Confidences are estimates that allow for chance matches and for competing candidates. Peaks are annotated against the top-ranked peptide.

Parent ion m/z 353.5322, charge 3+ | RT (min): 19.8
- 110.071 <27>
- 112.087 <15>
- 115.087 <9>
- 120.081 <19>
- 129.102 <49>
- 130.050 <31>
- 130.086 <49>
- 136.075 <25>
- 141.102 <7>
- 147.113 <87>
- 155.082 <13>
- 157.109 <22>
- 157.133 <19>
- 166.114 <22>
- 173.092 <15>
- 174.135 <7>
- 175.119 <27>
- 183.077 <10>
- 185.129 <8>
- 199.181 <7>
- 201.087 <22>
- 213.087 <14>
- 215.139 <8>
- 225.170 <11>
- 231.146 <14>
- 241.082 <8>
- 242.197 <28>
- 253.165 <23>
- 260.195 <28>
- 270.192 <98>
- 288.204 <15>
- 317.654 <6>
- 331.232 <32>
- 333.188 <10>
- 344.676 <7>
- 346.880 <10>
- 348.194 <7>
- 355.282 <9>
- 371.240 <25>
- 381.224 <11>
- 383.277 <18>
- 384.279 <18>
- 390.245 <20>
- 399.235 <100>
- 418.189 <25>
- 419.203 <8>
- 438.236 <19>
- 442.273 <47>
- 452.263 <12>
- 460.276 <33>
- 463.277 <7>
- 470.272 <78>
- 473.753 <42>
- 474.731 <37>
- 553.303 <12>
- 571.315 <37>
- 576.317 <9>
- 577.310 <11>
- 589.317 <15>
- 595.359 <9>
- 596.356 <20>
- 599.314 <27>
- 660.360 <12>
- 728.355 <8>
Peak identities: y1 147.113, y2 260.195, y3 331.232, y4 460.276, y5 589.317, y6 660.360, b2 270.192, b3 399.235, b4 470.272, b5 599.314, b6 728.355, y1-18 129.102, y1-17 130.086, b2-17 253.165, b3-18 381.224, b4-18 452.263, a2 242.197, a3 371.240, a4 442.273, a5 571.315, internal AI-28 157.133, internal EA-28 173.092, internal EA-18 183.077, internal AI 185.129, internal EA 201.087, Imm-R-17 112.087
Proposed peptide: RIEAEEAIK
ID confidence: 99%
Also possible: none found
Elemental formula: C45H79N13O16
Bond coverage: 7 of 8
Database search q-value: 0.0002

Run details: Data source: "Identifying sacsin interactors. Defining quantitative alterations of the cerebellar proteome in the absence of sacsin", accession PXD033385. Species listed for the study: Homo sapiens and Mus musculus. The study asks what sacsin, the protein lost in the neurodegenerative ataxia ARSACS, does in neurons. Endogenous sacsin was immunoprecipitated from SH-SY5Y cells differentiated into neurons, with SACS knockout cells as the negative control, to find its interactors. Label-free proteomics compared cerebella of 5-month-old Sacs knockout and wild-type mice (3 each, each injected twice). Conditions of this sample: strain: C57BL/6; material: cerebellum; genotype: Sacs knockout; extract: whole tissue lysate (8 M urea); method: Orbitrap Exploris 480. Proteolysis was carried out with trypsin. The method of fragmentation was HCD.